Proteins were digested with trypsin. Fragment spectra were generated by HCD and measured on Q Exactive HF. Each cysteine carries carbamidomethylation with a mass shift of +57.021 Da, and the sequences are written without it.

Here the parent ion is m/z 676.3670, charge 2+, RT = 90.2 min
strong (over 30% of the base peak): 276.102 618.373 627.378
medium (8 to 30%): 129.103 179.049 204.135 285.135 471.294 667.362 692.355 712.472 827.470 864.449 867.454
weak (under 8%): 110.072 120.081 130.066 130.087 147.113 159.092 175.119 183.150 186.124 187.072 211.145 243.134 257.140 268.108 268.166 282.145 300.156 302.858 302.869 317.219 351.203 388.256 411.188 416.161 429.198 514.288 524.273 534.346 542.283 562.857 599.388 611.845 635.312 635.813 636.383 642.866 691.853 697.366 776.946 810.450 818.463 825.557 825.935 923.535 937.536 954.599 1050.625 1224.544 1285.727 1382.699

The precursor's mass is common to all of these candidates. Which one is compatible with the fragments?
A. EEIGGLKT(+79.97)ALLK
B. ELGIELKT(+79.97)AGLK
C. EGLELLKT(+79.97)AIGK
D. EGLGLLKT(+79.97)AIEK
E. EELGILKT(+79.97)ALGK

C (EGLELLKT(+79.97)AIGK). How many b and y ions match? 4 for A, 9 for B, 12 for C, 4 for D and 10 for E.

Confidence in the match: secure
Identified fragments:
mz,ion
147.113,y1+
204.135,y2+
317.219,y3+
388.256,y4+
697.366,y6+
810.450,y7+
923.535,y8+
611.845,y11++
187.072,b2+
300.156,b3+
429.198,b4+
542.283,b5+
129.103,y1-H2O+
130.087,y1-NH3+
186.124,y2-H2O+
471.294,y5-H3PO4+
599.388,y6-H3PO4+
712.472,y7-H3PO4+
825.557,y8-H3PO4+
954.599,y9-H3PO4+
534.346,y10-H3PO4++
562.857,y11-H3PO4++
282.145,b3-H2O+
411.188,b4-H2O+
524.273,b5-H2O+
937.536,b9-H3PO4+
1050.625,b10-H3PO4+
514.288,a5+
627.378,prec-H3PO4++
667.362,prec-H2O++
243.134,internal LE